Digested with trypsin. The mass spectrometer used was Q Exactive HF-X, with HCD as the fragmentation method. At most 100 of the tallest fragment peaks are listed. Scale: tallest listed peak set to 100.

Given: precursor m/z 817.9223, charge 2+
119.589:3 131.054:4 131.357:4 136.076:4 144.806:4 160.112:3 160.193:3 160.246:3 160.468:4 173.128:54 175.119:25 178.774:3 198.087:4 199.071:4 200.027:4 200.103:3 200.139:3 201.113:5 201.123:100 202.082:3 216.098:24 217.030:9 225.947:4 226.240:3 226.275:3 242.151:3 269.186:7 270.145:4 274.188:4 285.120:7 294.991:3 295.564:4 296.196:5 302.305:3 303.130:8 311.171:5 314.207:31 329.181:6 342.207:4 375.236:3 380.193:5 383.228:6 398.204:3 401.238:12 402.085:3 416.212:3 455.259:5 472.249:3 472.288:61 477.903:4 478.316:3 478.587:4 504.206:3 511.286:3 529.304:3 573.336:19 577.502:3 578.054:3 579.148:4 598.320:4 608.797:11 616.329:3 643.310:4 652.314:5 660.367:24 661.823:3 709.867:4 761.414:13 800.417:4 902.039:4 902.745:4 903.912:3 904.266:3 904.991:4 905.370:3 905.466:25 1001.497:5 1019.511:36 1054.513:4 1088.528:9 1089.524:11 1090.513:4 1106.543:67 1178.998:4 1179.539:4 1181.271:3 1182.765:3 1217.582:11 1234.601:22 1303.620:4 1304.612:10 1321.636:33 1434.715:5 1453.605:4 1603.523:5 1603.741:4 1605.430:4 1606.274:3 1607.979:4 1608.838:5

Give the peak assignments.
173.13: a2, 175.12: y1, 198.09: internal-SQ-H2O, 201.12: b2, 202.08: internal-SN, 216.10: internal-SQ, 274.19: y2, 285.12: internal-SQS-H2O, 296.20: b3-H2O, 303.13: internal-SQS, 311.17: internal-LSQ-H2O, 314.21: b3, 329.18: internal-LSQ, 375.24: y3, 383.23: b4-H2O, 401.24: b4, 416.21: internal-LSQS, 455.26: y4-NH3, 472.29: y4, 511.29: b5-H2O, 573.34: y5, 598.32: b6-H2O, 608.80: y12-H2O(2+), 616.33: b6, 652.31: y13-H2O(2+), 660.37: y6, 761.41: y7, 905.47: y9, 1001.50: y10-H2O, 1019.51: y10, 1088.53: y11-H2O, 1089.52: y11-NH3, 1106.54: y11, 1217.58: y12-NH3, 1234.60: y12, 1303.62: y13-H2O, 1304.61: y13-NH3, 1321.64: y13, 1434.72: y14

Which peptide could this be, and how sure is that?
#1 SLLSQSNSGTSTPTVR [near certain, 99%]

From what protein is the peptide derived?
Paf1/RNA polymerase II complex, RTF1 component (Involved in regulation of TATA box-binding protein) (A0A0F7SR64), residues 474 to 489.

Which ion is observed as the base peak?
You are looking at b2 at m/z 201.123, which corresponds to the first 2 residues (SL), charge 1+.

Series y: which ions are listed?
y1, y2, y3, y4, y5, y6, y7, y9, y10, y11, y12, y13 and y14.